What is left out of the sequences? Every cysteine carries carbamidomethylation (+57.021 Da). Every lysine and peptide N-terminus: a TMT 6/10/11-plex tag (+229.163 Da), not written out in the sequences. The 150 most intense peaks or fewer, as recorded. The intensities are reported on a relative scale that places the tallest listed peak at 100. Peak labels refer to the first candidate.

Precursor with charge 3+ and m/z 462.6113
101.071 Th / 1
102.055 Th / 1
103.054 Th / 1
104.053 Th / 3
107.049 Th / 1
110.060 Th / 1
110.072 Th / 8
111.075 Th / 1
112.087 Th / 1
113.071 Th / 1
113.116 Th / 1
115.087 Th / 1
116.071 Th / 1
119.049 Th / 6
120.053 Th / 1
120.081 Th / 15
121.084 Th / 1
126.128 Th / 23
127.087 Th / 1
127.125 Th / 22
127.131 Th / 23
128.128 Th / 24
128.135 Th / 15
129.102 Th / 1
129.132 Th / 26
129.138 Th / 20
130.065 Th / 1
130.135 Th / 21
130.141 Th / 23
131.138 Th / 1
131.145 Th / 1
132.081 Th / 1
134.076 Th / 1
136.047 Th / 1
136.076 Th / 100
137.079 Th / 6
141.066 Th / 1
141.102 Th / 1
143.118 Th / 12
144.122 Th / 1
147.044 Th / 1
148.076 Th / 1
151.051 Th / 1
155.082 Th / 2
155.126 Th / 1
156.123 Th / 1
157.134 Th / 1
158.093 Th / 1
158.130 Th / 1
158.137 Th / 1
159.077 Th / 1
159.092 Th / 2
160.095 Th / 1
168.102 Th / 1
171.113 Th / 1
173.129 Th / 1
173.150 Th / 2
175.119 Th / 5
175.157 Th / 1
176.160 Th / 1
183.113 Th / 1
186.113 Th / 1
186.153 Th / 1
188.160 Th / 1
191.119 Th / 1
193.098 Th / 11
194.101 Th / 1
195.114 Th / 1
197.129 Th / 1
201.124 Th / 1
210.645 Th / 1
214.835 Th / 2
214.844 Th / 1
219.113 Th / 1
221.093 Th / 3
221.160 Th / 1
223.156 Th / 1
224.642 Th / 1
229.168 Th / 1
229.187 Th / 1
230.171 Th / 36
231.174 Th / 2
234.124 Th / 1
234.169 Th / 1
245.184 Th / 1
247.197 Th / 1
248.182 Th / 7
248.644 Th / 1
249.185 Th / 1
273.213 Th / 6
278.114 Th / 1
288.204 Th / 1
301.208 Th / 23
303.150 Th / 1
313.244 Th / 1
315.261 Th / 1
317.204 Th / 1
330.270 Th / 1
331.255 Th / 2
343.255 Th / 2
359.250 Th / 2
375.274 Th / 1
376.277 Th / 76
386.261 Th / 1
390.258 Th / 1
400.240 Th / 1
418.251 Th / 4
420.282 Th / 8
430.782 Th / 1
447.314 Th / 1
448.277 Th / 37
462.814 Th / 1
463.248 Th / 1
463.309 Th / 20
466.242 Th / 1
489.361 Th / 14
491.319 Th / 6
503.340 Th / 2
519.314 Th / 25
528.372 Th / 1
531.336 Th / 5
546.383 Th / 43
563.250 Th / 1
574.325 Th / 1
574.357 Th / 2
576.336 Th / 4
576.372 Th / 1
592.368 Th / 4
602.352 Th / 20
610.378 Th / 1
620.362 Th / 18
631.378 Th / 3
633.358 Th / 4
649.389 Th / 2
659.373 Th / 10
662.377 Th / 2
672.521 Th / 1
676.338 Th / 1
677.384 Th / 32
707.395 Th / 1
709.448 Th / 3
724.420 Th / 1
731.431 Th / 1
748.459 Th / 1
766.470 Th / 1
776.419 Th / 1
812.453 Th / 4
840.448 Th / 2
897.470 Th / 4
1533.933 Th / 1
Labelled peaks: 120.081 (imm(F)) | 121.084 (imm(F) isotope) | 126.128 (reporter) | 127.125 (reporter) | 127.131 (reporter) | 128.128 (reporter) | 128.135 (reporter) | 129.132 (reporter) | 129.138 (reporter) | 130.135 (reporter) | 130.141 (reporter) | 131.138 (reporter) | 131.145 (reporter) | 136.076 (imm(Y)) | 137.079 (imm(Y) isotope) | 141.066 (int TG-H2O) | 143.118 (int GL-CO) | 144.122 (int GL-CO isotope) | 159.077 (int TG) | 171.113 (int GL) | 191.119 (int FA-CO) | 193.098 (int GY-CO) | 194.101 (int GY-CO isotope) | 219.113 (int FA) | 221.093 (int GY) | 230.171 (tag ion) | 231.174 (tag ion isotope) | 245.184 (y2++) | 273.213 (a1) | 278.114 (int GYG) | 301.208 (b1) | 359.250 (y1-NH3) | 376.277 (y1) | 420.282 (a2) | 448.277 (b2) | 489.361 (y2) | 491.319 (a3) | 519.314 (b3) | 528.372 (y3-H2O) | 546.383 (y3) | 592.368 (a4) | 602.352 (b4-H2O) | 620.362 (b4) | 649.389 (a5) | 659.373 (b5-H2O) | 677.384 (b5) | 709.448 (y4) | 766.470 (y5) | 812.453 (a6) | 840.448 (b6) | 897.470 (b7)
Hits: {"AFATGYGLK": 0.99}
Elemental formula: C60[13C]8H106N12[15N]2O16; Matched intensity: 84%; Bonds covered: 8 of 8; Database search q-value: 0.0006; Precursor neutral mass: 1384.812 Da; Order not fixed by the main ion series: none

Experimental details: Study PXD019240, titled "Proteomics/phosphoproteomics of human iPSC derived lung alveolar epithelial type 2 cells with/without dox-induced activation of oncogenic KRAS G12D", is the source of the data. The biological source of the sample is Homo sapiens. Experimental condition: strain: iPSC line with NKX2-1 GFP and SFTPC tdTomato reporters; material: iPSC-derived alveolar epithelial type 2 cells; genotype: doxycycline-inducible KRAS G12D in AAVS1; extract: whole proteome; tmt mix: doxycycline vs vehicle. For digestion, trypsin was used. Source instrument: Q Exactive HF-X. Peaks come from MaxQuant's processed lists, in which most multiply charged fragments are given as 1+.